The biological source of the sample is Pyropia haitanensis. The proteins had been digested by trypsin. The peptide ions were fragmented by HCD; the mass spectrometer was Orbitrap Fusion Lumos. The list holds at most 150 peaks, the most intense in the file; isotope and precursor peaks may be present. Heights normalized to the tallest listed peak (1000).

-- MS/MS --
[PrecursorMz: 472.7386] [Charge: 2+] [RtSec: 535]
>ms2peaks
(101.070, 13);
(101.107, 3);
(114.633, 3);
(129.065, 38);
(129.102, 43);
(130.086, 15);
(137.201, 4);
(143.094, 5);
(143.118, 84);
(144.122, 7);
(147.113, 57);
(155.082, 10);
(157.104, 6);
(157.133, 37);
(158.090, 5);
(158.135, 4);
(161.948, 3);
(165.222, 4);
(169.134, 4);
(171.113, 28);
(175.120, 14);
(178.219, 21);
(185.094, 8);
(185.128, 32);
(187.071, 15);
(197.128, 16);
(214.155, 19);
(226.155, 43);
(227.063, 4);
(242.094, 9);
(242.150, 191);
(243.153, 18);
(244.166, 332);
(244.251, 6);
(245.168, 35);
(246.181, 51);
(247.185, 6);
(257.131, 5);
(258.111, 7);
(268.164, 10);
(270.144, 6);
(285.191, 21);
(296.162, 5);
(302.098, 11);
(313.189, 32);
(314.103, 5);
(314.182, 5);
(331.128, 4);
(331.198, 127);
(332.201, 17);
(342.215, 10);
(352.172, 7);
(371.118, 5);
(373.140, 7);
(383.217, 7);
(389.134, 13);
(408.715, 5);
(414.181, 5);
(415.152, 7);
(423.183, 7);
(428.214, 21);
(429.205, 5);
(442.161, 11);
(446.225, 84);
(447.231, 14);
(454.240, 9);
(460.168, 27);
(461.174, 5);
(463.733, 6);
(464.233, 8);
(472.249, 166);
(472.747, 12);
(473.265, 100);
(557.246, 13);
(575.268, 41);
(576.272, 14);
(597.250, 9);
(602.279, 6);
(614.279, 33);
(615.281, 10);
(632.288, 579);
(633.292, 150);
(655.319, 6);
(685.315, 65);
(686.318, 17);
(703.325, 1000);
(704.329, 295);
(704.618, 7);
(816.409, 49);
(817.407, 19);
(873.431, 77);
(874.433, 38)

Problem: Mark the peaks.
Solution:
y1: 147.113
y2: 244.166
y3: 331.198
y4: 446.225
y5: 575.268
y6: 632.288
y7: 703.325
y8: 816.409
y9: 873.431
b2: 129.065
b3: 242.150
b4: 313.189
b7: 614.279
y1-H2O: 129.102
y1-NH3: 130.086
y2-H2O: 226.155
y4-H2O: 428.214
y7-H2O: 685.315
a2: 101.070
a3: 214.155
a4: 285.191
prec-H2O^2: 463.733
internal-GI-CO: 143.118
internal-IA-CO: 157.133
internal-GI: 171.113
internal-SP: 185.094
internal-IA: 185.128
internal-GE: 187.071
internal-AGE: 258.111
internal-GED: 302.098
internal-GEDS: 389.134
imm K: 101.107
internal-GI-CO+i: 144.122
internal-IA-CO+i: 158.135
b3+i: 243.153
y2+i: 245.168
y3+i: 332.201
y4+i: 447.231
y5+i: 576.272
b7+i: 615.281
y6+i: 633.292
y7-H2O+i: 686.318
y7+i: 704.329
y8+i: 817.407
y9+i: 874.433

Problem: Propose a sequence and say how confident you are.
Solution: AGIAGEDSPK
Confidence: confident, 99%
Not ruled out: -